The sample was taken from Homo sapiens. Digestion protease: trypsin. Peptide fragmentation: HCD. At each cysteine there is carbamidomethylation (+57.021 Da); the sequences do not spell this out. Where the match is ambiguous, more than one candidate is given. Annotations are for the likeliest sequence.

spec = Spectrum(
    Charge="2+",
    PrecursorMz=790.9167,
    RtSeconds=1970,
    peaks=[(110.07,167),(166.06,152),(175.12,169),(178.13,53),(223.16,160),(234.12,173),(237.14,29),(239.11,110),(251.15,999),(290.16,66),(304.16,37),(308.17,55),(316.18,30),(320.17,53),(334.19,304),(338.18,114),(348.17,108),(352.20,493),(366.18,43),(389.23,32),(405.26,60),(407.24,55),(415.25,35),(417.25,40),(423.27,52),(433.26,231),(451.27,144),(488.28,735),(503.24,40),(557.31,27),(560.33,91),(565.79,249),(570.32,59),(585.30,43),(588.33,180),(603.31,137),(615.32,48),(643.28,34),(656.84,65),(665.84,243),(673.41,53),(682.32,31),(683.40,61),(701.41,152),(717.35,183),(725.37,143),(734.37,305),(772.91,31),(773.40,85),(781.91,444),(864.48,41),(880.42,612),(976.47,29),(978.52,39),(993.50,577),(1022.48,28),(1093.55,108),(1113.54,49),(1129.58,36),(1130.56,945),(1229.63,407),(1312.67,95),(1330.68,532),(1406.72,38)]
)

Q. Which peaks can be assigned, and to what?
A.
| m/z | ion |
|---|---|
| 110.07 | immonium H |
| 175.12 | y_1 |
| 223.16 | a_2 |
| 237.14 | int VH |
| 239.11 | int HT |
| 251.15 | b_2 |
| 304.16 | y_2 |
| 320.17 | int HTV-H2O |
| 334.19 | b_3-H2O |
| 338.18 | int HTV |
| 352.20 | b_3 |
| 417.25 | y_3 |
| 423.27 | a_4 |
| 433.26 | b_4-H2O |
| 451.27 | b_4 |
| 488.28 | y_4 |
| 560.33 | a_5 |
| 565.79 | y_9++ |
| 570.32 | b_5-H2O |
| 585.30 | y_5-H2O |
| 588.33 | b_5 |
| 603.31 | y_5 |
| 615.32 | y_10++ |
| 656.84 | y_11-H2O++ |
| 665.84 | y_11++ |
| 673.41 | a_6 |
| 683.40 | b_6-H2O |
| 701.41 | b_6 |
| 717.35 | y_6 |
| 725.37 | y_12-H2O++ |
| 734.37 | y_12++ |
| 781.91 | prec-H2O++ |
| 880.42 | y_7 |
| 976.47 | y_8-NH3 |
| 978.52 | b_8 |
| 993.50 | y_8 |
| 1093.55 | b_9 |
| 1113.54 | y_9-NH3 |
| 1130.56 | y_9 |
| 1229.63 | y_10 |
| 1312.67 | y_11-H2O |
| 1330.68 | y_11 |
| 1406.72 | b_12 |

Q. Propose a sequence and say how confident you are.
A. LHTVHLYNN[Deamidated]ALER
Probability: 99%

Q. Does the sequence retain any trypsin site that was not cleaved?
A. No site was missed.

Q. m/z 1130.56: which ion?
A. The ion observed at m/z 1130.56 is y_9. It represents the last 9 residues (HLYNNALER), charge 1+.